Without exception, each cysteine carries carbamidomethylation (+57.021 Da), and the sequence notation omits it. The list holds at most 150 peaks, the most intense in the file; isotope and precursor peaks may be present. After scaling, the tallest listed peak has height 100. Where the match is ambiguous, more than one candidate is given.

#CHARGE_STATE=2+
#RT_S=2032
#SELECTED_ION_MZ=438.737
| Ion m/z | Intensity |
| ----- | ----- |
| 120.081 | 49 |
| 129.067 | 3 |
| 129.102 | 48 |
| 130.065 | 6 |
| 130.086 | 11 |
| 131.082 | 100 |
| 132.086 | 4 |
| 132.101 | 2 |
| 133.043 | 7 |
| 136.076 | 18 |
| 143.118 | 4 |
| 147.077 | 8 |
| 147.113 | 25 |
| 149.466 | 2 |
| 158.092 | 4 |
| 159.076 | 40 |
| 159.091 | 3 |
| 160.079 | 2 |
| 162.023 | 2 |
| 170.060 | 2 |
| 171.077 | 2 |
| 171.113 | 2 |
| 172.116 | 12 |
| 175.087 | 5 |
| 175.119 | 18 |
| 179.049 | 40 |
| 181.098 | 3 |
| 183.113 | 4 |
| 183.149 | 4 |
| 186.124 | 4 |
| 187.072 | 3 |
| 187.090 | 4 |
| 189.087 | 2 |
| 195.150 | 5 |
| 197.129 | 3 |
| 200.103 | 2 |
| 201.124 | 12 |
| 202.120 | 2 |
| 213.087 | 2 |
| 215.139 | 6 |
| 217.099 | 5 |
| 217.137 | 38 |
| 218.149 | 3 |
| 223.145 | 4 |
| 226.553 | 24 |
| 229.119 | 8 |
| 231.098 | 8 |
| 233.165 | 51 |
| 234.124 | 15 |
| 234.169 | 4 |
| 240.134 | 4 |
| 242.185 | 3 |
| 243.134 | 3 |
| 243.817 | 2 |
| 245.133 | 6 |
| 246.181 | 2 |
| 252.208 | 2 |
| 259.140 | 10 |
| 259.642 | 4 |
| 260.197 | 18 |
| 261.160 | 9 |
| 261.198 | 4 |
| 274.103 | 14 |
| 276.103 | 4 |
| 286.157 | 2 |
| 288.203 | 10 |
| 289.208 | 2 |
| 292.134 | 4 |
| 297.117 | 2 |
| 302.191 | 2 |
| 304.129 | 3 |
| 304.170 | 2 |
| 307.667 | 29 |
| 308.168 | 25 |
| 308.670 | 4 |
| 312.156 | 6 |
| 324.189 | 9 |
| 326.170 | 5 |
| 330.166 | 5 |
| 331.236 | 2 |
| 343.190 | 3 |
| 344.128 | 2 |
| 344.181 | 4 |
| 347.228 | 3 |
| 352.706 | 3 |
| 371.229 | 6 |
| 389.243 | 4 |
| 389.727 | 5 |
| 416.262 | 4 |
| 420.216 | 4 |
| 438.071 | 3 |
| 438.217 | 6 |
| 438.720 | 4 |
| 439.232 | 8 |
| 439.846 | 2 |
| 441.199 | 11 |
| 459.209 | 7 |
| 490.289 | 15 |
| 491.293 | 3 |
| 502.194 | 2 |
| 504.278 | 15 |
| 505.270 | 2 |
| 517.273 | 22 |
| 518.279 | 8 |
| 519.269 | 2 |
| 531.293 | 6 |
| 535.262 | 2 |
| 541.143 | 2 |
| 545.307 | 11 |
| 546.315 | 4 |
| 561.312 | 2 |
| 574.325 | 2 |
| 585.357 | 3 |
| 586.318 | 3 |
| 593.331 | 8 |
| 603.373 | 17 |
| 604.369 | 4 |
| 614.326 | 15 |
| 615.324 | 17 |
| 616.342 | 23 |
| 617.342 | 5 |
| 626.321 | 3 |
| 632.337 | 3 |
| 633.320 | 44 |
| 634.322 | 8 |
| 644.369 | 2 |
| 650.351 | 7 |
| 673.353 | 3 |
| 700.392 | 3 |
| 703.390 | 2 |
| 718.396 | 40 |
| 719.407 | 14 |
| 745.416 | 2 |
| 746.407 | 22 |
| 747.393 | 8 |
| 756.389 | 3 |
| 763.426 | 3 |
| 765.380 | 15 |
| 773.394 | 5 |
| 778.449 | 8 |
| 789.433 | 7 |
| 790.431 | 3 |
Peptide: SADLTELK, confident, 99%
Modified residues: none | Chemical formula: C37H65N9O15 | Calculated monoisotopic mass: 875.4600 Da | Explained intensity: 31% | Bonds covered: 7 of 7 | From protein: Response regulator with CheY-like receiver, AAA-type ATPase, and DNA-binding domains (Ferpe_1792, H9UEA2) | Organism: Fervidobacterium pennivorans | Precursor neutral mass: 875.459 Da
Marked peaks: y1-H2O = 129.102 | y1-NH3 = 130.086 | a2 = 131.082 | a2 13C = 132.086 | y1 = 147.113 | b2 = 159.076 | b2 13C = 160.079 | y2-H2O = 242.185 | y2 = 260.197 | y2 13C = 261.198 | b3 = 274.103 | y5++ = 302.191 | internal DLT-H2O = 312.156 | internal LTE-H2O = 326.170 | internal DLT = 330.166 | internal LTE = 344.181 | y3-H2O = 371.229 | y3 = 389.243 | internal DLTE = 459.209 | y4 = 490.289 | y4 13C = 491.293 | y5-H2O = 585.357 | y5 = 603.373 | y6-H2O = 700.392 | y6 = 718.396 | y7 = 789.433 | y7 13C = 790.431

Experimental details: Taxonomy: Fervidobacterium pennivorans DSM 9078. Sample conditions: strain: DSM 9078; genome: CP003260. Digestion protease: trypsin. Instrument | Orbitrap Exploris 480.